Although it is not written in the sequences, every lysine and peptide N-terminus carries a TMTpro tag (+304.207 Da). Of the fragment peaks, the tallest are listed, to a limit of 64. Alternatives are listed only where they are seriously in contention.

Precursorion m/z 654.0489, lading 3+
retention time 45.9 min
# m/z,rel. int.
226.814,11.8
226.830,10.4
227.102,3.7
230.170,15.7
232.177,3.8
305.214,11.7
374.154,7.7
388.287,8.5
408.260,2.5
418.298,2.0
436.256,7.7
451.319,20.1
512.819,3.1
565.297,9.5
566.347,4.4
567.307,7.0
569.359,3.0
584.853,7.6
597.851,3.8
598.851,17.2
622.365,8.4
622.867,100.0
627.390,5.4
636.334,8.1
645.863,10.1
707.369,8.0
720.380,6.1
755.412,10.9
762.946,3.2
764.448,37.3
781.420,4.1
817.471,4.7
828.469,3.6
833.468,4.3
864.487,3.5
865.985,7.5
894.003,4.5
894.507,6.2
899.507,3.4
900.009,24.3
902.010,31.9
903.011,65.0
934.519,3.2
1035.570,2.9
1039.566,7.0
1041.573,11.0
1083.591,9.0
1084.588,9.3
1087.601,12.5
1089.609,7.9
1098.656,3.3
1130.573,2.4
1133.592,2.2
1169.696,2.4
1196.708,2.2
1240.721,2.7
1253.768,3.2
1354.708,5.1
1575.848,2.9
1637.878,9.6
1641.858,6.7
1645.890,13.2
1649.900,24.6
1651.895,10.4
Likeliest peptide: MEAAGKPTDK, probability 0.99
Intensity explained: 22%; Bonds covered: 7 of 9; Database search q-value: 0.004; Order not shown by the fragments: G5-K6, P7-T8
Ions assigned: {"y1": 451.32, "y2": 566.35, "y4": 764.45, "y6": 1253.77, "y6(2+)": 627.39, "y9(2+)": 762.95, "b1": 436.26, "b2": 565.30, "b3": 636.33, "b4": 707.37, "b6(2+)": 598.85, "b9(2+)": 755.41, "a1": 408.26, "whole tag": 305.21}

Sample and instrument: The protein sample was treated with trypsin for digestion. The instrument was Orbitrap Fusion Lumos.